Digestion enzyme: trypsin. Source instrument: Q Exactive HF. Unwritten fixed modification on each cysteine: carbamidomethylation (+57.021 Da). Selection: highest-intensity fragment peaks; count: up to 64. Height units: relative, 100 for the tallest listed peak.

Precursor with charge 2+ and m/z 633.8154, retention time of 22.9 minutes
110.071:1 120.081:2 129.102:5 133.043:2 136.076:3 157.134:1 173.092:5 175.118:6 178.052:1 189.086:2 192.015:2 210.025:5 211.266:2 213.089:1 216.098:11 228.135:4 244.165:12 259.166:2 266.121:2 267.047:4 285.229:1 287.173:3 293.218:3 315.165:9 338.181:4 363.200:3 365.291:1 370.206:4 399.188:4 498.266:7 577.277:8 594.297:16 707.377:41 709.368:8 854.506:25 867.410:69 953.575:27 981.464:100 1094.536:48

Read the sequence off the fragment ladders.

The precursor has m/z 633.8154 and charge 2+, which gives a neutral mass of 1265.616 Da.

y ions: C-terminus first, starting mass water plus a proton (19.018):
y1 175.118: +156.100 = R
y2 338.181: +163.063 = Y
y4 594.297: +256.116 = a gap consistent with Q + Q
y5 707.377: +113.080 = L/I
y6 867.410: +160.033 = C(+57.02)
y8 1094.536: +227.126 = a mass that would fit A + R, or L/I + N, or Q + V
Taking the last y ion from MH+ leaves 172.09 = a mass that would fit A + T

These steps get as far as <172.09><227.126>CL<256.116>YR, leaving the gaps open. I and L are not distinguished.

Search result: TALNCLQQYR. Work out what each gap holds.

172.09 Da is TA, whose residues add up to 172.085.
227.126 Da is LN, whose residues add up to 227.127.
256.116 Da is QQ, whose residues add up to 256.117.
Whole peptide: calculated 1265.619 Da, measured 1265.616.

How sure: almost certain, 99%
Fragment ions:
867.410  y6
1094.536  y8
707.377  y5
594.297  y4
175.118  y1
173.092  b2
370.206  int LQQ
338.181  y2
228.135  int LN
136.076  immonium Y
133.043  immonium C(cam)
Apparently also in the isolation window: SGAVVLQQGALPK [z=2] - b3 216.098, y2 244.165, b4 315.165, y8 854.506, y9 953.575